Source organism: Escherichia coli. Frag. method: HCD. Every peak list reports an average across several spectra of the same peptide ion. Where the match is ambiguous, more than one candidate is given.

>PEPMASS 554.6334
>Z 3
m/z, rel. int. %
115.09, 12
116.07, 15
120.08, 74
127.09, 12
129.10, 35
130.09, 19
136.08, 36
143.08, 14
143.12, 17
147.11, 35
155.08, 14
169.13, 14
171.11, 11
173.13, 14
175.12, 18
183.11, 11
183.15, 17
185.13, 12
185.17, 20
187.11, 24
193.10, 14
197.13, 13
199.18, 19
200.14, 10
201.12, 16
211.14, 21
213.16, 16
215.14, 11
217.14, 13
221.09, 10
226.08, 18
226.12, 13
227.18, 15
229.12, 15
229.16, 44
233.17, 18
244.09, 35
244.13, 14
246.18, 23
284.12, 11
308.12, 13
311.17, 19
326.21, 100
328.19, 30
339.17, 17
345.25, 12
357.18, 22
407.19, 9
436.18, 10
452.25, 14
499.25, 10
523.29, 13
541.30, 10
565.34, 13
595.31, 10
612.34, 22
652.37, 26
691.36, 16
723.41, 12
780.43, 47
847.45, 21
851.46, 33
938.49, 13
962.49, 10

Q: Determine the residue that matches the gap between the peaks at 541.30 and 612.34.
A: They sit 71.04 apart, and that matches alanine (A) (residue mass 71.04).

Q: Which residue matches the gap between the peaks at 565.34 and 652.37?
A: The difference is 87.03, which corresponds to serine (S), residue mass 87.03.

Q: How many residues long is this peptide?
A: Residues: 17.

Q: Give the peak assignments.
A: 147.11 y1 | 246.18 y2 | 345.25 y3 | 173.13 y3^2 | 565.34 y5 | 652.37 y6 | 723.41 y7 | 780.43 y8 | 851.46 y9 | 244.09 b2 | 357.18 b3 | 541.30 b5 | 612.34 b6 | 129.10 y1-H2O | 130.09 y1-NH3 | 229.16 y2-NH3 | 962.49 y10-NH3 | 226.08 b2-H2O | 339.17 b3-H2O | 452.25 b4-H2O | 523.29 b5-H2O | 595.31 b6-NH3 | 308.12 internal SGY | 407.19 internal SGYV | 136.08 immonium Y

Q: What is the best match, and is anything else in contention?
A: ENIIAAAQAGASGYVVK
Probability: 99%

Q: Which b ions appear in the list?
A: b2, b3, b5 and b6.